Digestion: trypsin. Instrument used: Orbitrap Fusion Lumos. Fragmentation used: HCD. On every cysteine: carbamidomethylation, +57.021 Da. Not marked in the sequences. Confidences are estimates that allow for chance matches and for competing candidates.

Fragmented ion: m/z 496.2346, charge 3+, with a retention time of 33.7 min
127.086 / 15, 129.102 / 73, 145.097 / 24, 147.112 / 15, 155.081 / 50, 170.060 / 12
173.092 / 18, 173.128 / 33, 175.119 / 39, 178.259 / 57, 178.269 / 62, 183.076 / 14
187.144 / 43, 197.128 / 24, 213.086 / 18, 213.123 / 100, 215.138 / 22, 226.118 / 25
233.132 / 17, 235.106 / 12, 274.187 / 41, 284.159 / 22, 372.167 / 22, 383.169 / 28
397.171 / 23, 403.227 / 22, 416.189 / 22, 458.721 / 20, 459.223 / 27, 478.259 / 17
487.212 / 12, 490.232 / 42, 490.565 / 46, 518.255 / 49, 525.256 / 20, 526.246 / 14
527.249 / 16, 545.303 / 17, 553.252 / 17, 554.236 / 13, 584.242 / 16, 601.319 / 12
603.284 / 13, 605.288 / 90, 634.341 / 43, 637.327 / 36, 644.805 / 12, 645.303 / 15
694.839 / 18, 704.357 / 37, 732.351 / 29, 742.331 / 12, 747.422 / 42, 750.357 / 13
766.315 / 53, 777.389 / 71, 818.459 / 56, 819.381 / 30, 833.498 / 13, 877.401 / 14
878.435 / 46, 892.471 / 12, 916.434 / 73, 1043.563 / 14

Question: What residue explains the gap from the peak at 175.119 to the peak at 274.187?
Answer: Observed difference: 99.068. Matching residue: valine (V). Residue mass: 99.068.

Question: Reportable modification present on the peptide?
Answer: No, none to report.

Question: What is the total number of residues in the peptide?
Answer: A total of 13 residues.

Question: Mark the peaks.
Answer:
175.119 → y(1)
183.076 → b(2)-NH3
274.187 → y(2)
372.167 → SFH internal
383.169 → b(7)-H2O^2+
403.227 → y(3)
416.189 → b(4)-H2O
458.721 → y(8)^2+
490.232 → p-H2O^3+
490.565 → p-NH3^3+
518.255 → y(4)
527.249 → y(9)^2+
553.252 → b(5)-H2O
554.236 → b(5)-NH3
605.288 → y(5)
704.357 → y(6)
766.315 → b(7)-NH3
819.381 → y(7)
916.434 → y(8)

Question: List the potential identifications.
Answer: QASFHPDVSDEVR, near certain, 99%

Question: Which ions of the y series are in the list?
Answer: y1, y2, y3, y4, y5, y6, y7, y8 and y9.

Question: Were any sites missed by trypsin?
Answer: Missed cleavages: none.

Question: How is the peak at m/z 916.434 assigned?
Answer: At m/z 916.434: y(8), corresponding to the last 8 residues (PDVSDEVR), charge 1+.

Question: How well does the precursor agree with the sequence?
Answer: Against the calculated m/z of 496.2355, the error is -1.9 ppm.